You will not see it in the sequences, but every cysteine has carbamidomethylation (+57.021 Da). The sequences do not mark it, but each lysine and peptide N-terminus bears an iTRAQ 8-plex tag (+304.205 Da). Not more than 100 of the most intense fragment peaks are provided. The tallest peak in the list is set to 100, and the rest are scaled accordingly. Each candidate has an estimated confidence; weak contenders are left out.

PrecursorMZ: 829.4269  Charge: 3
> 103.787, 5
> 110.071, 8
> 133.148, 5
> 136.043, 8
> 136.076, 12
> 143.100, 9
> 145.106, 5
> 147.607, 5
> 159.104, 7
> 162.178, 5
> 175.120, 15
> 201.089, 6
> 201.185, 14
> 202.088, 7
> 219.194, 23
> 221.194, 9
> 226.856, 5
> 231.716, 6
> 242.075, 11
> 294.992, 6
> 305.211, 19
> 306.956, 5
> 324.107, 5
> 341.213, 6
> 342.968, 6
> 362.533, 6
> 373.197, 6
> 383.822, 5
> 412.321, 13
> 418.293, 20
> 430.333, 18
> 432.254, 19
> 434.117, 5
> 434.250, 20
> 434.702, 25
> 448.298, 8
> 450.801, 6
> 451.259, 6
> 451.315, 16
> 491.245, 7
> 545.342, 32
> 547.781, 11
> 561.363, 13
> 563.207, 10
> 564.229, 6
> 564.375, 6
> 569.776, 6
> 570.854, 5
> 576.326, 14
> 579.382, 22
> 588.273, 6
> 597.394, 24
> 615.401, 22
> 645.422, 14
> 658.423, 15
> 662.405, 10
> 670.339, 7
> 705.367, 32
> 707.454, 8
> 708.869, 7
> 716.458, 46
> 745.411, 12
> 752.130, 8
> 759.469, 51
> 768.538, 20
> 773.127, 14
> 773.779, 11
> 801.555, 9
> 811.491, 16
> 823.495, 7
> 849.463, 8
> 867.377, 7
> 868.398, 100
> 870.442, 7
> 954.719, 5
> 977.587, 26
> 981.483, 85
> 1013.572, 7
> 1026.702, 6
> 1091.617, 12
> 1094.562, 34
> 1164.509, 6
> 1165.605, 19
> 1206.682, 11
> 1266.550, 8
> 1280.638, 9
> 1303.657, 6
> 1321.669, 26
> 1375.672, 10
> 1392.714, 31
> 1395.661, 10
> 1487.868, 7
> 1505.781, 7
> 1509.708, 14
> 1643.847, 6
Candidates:
1) EAAEM[Dioxidation]ILADDNFATIISAVR (90%)
Calculated mass: 2485.2677 Da
Precursor error: -3.6 ppm
Intensity explained: 46%
Interpreted peaks: y1 at 175.12 | tag ion at 305.21 | y4 at 432.25 | b1 at 434.25 | y5 at 545.34 | b3 at 576.33 | y6 at 658.42 | b4 at 705.37 | y7 at 759.47 | b5 at 868.40 | y9 at 977.59 | b6 at 981.48 | y10 at 1091.62 | b7 at 1094.56 | b8 at 1165.61 | b9 at 1280.64 | y12-H2O at 1303.66 | y12 at 1321.67 | y13-NH3 at 1375.67 | y13 at 1392.71 | b10 at 1395.66 | y14 at 1505.78 | b11 at 1509.71

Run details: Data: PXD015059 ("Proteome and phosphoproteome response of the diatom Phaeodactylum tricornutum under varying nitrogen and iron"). Sample from Phaeodactylum tricornutum. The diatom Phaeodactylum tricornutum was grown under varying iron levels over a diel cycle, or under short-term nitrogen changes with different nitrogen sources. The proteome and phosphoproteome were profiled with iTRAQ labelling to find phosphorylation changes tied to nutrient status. Digest: trypsin. Instrument = LTQ Orbitrap Velos.